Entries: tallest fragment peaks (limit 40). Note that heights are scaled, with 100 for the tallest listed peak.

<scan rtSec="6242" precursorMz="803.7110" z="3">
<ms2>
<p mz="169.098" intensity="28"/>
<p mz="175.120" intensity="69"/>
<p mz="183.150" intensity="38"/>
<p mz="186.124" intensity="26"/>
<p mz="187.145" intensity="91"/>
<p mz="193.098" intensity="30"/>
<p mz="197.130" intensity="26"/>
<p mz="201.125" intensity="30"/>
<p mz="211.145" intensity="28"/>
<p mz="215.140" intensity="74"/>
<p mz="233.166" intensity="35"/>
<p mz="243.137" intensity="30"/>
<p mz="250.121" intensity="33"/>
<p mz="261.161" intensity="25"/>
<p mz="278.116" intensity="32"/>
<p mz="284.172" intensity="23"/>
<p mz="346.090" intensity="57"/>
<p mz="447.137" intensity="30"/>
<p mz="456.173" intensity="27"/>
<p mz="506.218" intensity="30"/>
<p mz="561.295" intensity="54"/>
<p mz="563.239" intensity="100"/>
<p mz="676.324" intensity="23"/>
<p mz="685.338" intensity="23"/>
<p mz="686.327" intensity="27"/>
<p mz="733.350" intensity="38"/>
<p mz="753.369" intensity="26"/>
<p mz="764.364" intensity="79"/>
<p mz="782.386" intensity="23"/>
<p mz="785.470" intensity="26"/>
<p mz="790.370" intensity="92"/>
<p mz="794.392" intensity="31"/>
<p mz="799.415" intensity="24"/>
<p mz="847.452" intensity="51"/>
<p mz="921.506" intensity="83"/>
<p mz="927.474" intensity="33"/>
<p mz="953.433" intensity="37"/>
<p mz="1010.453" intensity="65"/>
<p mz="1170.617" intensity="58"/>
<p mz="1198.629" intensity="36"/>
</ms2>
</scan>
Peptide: no confident match

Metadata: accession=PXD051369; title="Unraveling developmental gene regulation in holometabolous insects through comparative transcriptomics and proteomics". This sample is of Bombyx mori origin. Developmental time course of the silkworm Bombyx mori covering egg, larval, pupal and adult stages, profiled by paired proteomics and 3' RNA-seq from the same whole-animal samples. Five pooled replicates per timepoint were measured by label-free single-shot proteomics to characterise stage-specific protein dynamics and compare them with transcripts and with Drosophila melanogaster. The proteins were cleaved with trypsin. Instrument used: Orbitrap Exploris 480. Fragmentation used: HCD.